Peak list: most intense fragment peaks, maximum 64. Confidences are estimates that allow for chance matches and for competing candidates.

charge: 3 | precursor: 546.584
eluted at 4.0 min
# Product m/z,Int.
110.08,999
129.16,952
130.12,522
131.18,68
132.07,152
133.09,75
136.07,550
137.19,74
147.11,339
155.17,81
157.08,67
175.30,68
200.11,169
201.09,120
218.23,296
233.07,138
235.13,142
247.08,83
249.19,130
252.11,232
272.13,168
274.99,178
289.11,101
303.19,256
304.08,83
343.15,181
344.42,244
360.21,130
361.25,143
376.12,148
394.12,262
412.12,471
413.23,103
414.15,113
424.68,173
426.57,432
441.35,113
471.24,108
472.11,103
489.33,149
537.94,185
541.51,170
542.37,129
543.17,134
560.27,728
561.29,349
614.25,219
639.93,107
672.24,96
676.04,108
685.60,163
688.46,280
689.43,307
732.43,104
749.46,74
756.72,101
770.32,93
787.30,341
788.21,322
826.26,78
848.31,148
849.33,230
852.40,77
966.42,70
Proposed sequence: HNC(+57.02)PYDYKAEAAAK
Estimated probability: 99%
Monoisotopic mass: 1636.7304 Da
Share of listed intensity explained: 56%
Backbone bonds with an ion: 11 of 13
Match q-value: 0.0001
Order not shown by the fragments: H1-N2, P4-Y5
Assigned peaks:
110.08 → imm. H
129.16 → y1-H2O
136.07 → imm. Y
147.11 → y1
200.11 → y2-H2O
218.23 → y2
252.11 → b2
272.13 → y3-NH3
289.11 → y3
343.15 → y4-NH3
360.21 → y4
394.12 → b3-H2O or b6 2+
412.12 → b3
413.23 → b3 isotope
426.57 → y8 2+
471.24 → y5-H2O
489.33 → y5
560.27 → y6
561.29 → y6 isotope
639.93 → b10 2+
672.24 → b5
688.46 → y7
787.30 → b6
966.42 → y9

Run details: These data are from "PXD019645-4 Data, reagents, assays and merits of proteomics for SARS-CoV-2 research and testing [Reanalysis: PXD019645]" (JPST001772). Digestion of the proteins employed trypsin. MS used: Orbitrap Fusion Lumos. Fragment masses are of low resolution, good to about 0.5 m/z.